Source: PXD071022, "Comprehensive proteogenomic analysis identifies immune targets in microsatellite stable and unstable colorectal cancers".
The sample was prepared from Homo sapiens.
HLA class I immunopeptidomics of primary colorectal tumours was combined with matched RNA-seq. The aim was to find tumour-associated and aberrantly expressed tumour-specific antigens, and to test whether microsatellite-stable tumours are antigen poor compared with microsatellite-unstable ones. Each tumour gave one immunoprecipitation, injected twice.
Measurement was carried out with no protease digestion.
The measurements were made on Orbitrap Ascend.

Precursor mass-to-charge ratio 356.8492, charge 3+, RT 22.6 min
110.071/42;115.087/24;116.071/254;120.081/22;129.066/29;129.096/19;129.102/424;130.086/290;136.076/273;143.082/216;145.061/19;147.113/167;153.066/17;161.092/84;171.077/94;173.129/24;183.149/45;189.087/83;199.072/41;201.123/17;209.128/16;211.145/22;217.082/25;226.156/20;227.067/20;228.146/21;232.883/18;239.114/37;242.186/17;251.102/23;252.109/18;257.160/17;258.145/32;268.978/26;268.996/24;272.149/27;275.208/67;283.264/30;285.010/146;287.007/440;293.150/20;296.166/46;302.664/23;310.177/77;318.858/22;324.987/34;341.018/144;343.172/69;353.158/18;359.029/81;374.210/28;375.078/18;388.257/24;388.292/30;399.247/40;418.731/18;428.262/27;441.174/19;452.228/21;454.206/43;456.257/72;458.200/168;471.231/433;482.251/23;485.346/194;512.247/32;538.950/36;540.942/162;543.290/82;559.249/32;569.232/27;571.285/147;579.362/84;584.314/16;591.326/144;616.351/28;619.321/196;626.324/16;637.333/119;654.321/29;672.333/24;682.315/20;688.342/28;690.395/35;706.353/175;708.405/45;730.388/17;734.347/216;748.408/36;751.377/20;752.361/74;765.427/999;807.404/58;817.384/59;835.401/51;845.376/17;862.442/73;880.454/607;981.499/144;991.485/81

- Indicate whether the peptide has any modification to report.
  No, nothing to report.

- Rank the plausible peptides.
  #1 STDGERLYK (99%)

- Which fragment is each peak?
  129.102	y1-H2O
130.086	y1-NH3
136.076	imm Y
147.113	y1
161.092	a2
171.077	b2-H2O
189.087	b2
293.150	y2-NH3
310.177	y2
343.172	int(GER)
374.210	y6-H2O^2
456.257	int(GERL)
458.200	int(DGER)
482.251	y8-H2O^2
579.362	y4
690.395	y5-H2O
708.405	y5
765.427	y6
862.442	y7-H2O
880.454	y7
981.499	y8
Likely co-fragmented peptide: RAQDLPLKK (3+), giving b2 228.146, y2 275.208, y3 388.292, b4 471.231, y4 485.346, b5 584.314